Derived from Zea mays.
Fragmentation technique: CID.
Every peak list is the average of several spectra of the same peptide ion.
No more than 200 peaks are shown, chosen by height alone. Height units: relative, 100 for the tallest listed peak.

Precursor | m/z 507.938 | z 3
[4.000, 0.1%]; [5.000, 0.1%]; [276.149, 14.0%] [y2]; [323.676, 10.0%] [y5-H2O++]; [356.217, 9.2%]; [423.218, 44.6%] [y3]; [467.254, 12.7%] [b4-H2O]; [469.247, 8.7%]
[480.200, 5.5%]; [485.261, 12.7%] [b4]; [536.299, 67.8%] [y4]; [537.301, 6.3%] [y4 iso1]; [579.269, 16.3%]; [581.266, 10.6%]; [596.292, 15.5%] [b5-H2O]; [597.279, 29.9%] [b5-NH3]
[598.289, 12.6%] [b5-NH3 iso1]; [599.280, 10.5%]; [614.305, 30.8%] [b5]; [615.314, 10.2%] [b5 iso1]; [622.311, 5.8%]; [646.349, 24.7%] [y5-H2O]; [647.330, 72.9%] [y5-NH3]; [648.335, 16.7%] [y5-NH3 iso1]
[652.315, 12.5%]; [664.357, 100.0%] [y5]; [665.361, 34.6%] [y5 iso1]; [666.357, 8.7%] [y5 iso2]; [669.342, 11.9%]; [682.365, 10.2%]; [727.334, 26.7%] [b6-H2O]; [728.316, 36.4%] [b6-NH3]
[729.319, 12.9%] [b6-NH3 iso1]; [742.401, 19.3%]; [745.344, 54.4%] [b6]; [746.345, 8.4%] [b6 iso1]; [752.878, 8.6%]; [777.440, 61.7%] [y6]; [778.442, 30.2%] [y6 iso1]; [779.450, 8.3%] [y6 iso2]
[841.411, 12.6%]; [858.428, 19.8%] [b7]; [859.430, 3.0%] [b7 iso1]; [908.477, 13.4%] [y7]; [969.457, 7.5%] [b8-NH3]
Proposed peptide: QKVEEMLQLFEK
Probability: 0.99
Modified residues: none | Formula: C68H112N16O21S | Theoretical neutral mass: 1520.7909 Da | Matched intensity: 85% | Bond coverage: 7 of 11 | Residues whose order the peaks leave open: Q1-E4, E11-K12